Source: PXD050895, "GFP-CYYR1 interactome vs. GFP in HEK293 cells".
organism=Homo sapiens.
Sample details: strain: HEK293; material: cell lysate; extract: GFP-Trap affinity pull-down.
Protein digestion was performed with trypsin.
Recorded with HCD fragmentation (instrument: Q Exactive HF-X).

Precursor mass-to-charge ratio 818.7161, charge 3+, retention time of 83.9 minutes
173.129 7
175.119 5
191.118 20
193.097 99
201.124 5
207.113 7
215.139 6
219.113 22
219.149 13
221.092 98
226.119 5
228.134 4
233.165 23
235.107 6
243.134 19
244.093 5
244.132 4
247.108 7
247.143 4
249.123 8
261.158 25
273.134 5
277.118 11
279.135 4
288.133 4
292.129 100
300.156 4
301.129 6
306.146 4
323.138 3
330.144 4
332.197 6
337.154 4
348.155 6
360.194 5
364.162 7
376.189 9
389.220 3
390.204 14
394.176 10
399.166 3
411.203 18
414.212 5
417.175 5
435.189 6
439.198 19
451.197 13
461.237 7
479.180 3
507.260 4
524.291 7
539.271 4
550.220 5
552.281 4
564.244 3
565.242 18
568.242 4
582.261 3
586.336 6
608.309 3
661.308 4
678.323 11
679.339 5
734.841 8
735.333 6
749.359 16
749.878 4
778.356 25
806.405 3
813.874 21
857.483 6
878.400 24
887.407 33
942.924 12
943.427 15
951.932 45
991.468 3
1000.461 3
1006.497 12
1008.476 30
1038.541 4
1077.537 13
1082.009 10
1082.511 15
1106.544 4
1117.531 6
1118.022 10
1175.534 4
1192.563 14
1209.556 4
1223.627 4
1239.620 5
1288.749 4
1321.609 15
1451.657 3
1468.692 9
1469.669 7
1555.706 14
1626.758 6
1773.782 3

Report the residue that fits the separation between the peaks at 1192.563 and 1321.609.
The match is glutamate (E): gap 129.046, residue mass 129.043.

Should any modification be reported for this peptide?
None to report.

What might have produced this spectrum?
GYAFIEFASFEDAKEALNSCNK (near certain, 99%)

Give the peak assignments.
191.118: AF-CO internal, 193.097: a2, 207.113: YA-CO internal, 215.139: IE-CO internal, 219.113: AF internal, 221.092: b2, 228.134: LN internal, 235.107: YA internal, 243.134: IE internal, 244.132: y2-NH3, 249.123: EF-CO internal, 261.158: y2, 277.118: EF internal, 288.133: FAS-H2O internal, 292.129: b3, 306.146: FAS internal, 330.144: EFA-H2O internal, 332.197: AFI internal, 348.155: EFA internal, 364.162: y3, 390.204: FIE internal, 411.203: a4, 435.189: EFAS internal, 439.198: b4, 451.197: y4, 461.237: AFIE internal, 479.180: SFED internal, 539.271: y10++, 552.281: b5, 565.242: y5, 661.308: y12++, 678.323: y6, 734.841: y13++, 749.359: y7, 778.356: y14++, 813.874: y15++, 878.400: y8, 887.407: y16++, 942.924: y17-H2O++, 943.427: y17-NH3++, 951.932: y17++, 1006.497: y9, 1008.476: y18++, 1077.537: y10, 1082.009: y19++, 1082.511: y19++ isotope, 1117.531: y20++, 1175.534: y11-NH3, 1192.563: y11, 1321.609: y12, 1451.657: y13-NH3, 1555.706: y14, 1626.758: y15

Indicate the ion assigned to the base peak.
That peak, m/z 292.129, is b3: the first 3 residues (GYA), charge 1+.

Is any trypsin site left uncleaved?
1 in total, after K14.

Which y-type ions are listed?
y2, y3, y4, y5, y6, y7, y8, y9, y10, y11, y12, y13, y14, y15, y16, y17, y18, y19 and y20.

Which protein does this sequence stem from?
Nucleolin (NCL, P19338), residues 524 to 545.